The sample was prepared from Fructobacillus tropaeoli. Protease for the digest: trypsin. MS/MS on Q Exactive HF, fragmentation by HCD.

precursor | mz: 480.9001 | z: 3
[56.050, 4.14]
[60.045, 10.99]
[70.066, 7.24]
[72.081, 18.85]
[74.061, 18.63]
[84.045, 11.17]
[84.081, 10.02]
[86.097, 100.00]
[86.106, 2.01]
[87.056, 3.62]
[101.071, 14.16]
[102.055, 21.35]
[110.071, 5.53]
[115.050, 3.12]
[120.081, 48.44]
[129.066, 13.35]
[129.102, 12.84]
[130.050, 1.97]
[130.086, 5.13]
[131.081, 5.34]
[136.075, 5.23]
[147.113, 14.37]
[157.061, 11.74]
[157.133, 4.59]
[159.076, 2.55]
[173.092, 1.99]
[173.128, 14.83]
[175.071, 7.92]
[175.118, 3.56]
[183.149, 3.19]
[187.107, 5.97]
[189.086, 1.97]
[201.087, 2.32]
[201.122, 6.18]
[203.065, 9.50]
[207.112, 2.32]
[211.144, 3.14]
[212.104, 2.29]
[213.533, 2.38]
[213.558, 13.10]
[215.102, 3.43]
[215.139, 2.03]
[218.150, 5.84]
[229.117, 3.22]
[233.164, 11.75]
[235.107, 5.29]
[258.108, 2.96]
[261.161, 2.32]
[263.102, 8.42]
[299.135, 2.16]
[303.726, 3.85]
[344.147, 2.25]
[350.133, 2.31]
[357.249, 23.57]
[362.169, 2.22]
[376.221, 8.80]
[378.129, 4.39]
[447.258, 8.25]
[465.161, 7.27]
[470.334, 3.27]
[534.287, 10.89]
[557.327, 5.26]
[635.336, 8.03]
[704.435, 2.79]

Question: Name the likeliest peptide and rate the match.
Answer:
#1 SDFDVELTSAGTAK [almost certain, 99%]

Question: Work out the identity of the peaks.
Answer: 60.045 [a1], 72.081 [imm(V)], 74.061 [y1^2], 84.045 [imm(E-H2O)], 84.081 [imm(K-NH3)], 86.097 [imm(L/I)], 101.071 [internal-AG-CO], 102.055 [imm(E)], 120.081 [imm(F)], 129.066 [internal-AG], 129.102 [y1-H2O], 130.086 [y1-NH3], 131.081 [internal-SA-CO], 147.113 [y1], 159.076 [internal-SA], 173.092 [internal-TA], 175.071 [a2], 187.107 [internal-DV-CO], 189.086 [internal-TS], 201.122 [y2-NH3], 203.065 [b2], 215.102 [internal-DV], 215.139 [internal-LT], 218.150 [y2], 229.117 [internal-VE], 235.107 [internal-DF-CO], 263.102 [internal-DF], 344.147 [internal-DVE], 350.133 [b3], 362.169 [internal-FDV], 376.221 [y4], 378.129 [internal-DFD], 447.258 [y5], 465.161 [b4], 534.287 [y6], 635.336 [y7]

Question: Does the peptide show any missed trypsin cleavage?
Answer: No.

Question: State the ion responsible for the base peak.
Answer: m/z 86.097 is assigned as imm(L/I), that is, the immonium ion of leucine or isoleucine.

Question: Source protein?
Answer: Large ribosomal subunit protein bL12 (rplL, A0A3F3H2B6), residues 54 to 67.

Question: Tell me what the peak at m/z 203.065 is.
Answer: m/z 203.065 represents b2, namely the first 2 residues (SD), charge 1+.